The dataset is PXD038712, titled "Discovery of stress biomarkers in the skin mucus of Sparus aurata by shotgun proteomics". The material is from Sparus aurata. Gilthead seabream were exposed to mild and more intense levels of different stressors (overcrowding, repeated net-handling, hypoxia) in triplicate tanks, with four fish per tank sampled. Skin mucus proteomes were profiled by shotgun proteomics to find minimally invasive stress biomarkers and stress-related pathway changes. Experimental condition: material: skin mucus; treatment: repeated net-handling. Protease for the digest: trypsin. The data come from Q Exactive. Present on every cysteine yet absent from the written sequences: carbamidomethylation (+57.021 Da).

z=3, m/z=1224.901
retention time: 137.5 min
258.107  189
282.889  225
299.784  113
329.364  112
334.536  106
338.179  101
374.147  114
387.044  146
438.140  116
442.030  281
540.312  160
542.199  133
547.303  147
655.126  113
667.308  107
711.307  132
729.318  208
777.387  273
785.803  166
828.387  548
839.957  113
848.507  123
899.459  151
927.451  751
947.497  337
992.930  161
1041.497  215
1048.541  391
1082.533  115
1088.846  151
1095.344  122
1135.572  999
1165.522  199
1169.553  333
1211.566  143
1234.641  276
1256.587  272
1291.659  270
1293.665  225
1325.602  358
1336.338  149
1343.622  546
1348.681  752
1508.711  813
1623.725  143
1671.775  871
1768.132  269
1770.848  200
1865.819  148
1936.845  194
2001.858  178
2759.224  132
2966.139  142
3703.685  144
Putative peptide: HLSFDEVVNQSSPSNCTVYCGGVSTGLTEQLMR, 99%
Modified residues: only the fixed ones; Molecular formula: C153H242N44O55S3; Intensity explained: 71%; Bond coverage: 19 of 32; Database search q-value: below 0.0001; Taxon: Sparus aurata; Neutral mass: 3671.681 Da
Assignments: 258.11 -> internal EQ, 338.18 -> b3, 374.15 -> internal CGGV, 438.14 -> internal YCGG, 547.30 -> y4, 711.31 -> b6-18, 729.32 -> b6, 777.39 -> y6, 828.39 -> b7, 899.46 -> a8, 927.45 -> b8, 947.50 -> y8, 992.93 -> b18-17^2, 1041.50 -> b9, 1048.54 -> y9, 1135.57 -> y10, 1165.52 -> y21^2, 1169.55 -> b10, 1234.64 -> y11, 1256.59 -> b11, 1291.66 -> y12, 1325.60 -> b12-18, 1343.62 -> b12, 1348.68 -> y13, 1508.71 -> y14, 1623.73 -> b15-18, 1671.78 -> y15, 1770.85 -> y16